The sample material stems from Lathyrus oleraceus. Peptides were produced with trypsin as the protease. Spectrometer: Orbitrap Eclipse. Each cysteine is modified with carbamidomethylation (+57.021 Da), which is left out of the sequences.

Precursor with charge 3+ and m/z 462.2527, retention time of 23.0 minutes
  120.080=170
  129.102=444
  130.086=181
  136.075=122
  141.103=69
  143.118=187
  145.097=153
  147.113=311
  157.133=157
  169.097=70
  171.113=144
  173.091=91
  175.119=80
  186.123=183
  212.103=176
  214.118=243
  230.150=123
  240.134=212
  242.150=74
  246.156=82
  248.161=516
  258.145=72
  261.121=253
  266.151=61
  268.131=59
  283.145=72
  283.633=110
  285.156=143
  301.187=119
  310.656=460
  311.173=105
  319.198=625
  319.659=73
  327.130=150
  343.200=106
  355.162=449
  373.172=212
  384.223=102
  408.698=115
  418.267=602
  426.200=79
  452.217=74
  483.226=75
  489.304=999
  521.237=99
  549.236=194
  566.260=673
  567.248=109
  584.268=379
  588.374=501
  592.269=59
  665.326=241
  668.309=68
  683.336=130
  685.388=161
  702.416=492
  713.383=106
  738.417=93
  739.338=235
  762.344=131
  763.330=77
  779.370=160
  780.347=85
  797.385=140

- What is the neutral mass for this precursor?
  1383.736 Da, which is the difference m/z − 1.00728 multiplied by 3.

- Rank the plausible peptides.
  EKDPNVNVAVATK [0.99]

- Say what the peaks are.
  489.304,y5
566.260,b5-H2O
319.198,y3
418.267,y4
248.161,y2
588.374,y6
702.416,y7
355.162,b3-H2O
129.102,y1-H2O
584.268,b5
147.113,y1
214.118,NV internal
665.326,b6-H2O
240.134,b2-H2O
373.172,b3
143.118,VA-CO internal
186.123,NV-CO internal
130.086,y1-NH3
212.103,PN internal
685.388,y7-NH3
779.370,b7-H2O
145.097,AT-CO internal
327.130,DPN internal
171.113,VA internal
285.156,NVA internal
797.385,b7
683.336,b6
230.150,a2
301.187,y3-H2O
283.633,b5-H2O++
343.200,y7-NH3++
311.173,PNV internal
384.223,VNVA internal
173.091,AT internal
780.347,b7-NH3
426.200,DPNV internal
452.217,b4-H2O
242.150,AVA internal
258.145,b2

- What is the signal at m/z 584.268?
  m/z 584.268 corresponds to b5, i.e. the first 5 residues (EKDPN), charge 1+.

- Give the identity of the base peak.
  The peak at m/z 489.304 is the ion y5, which here means the last 5 residues (AVATK), charge 1+.

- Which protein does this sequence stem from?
  NADP-dependent oxidoreductase domain-containing protein (KIW84_055380, A0A9D4X078, Pisum sativum), residues 148 to 160.

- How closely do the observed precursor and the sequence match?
  The theoretical value, m/z 462.2525, yields a relative error of +0.3 ppm.